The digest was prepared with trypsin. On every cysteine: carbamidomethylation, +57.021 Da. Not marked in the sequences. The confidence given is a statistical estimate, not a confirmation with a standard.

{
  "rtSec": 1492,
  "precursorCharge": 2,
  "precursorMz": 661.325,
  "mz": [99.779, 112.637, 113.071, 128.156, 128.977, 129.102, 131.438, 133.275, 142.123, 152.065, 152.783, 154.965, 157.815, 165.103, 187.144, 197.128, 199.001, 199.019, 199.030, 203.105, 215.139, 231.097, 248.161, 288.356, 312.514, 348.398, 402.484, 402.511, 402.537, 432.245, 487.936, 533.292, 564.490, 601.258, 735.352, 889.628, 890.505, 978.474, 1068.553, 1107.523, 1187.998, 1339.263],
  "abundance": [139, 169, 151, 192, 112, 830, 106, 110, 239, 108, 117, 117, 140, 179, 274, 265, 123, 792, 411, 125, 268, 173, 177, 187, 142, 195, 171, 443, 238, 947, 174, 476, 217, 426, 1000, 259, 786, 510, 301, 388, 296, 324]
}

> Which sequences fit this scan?
LTEGSVSDTPSTK (prob. 99%)

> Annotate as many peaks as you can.
* 248.161 = y2
* 432.245 = y4
* 533.292 = y5
* 735.352 = y7
* 978.474 = y10
* 1107.523 = y11
* 215.139 = b2
* 129.102 = y1-H2O
* 197.128 = b2-H2O
* 187.144 = a2

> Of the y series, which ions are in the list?
y2, y4, y5, y7, y10 and y11.

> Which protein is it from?
Supervillin (A0A5K4F3P0), residues 122 to 134.

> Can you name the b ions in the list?
b2.

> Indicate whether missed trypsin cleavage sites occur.
No site was missed.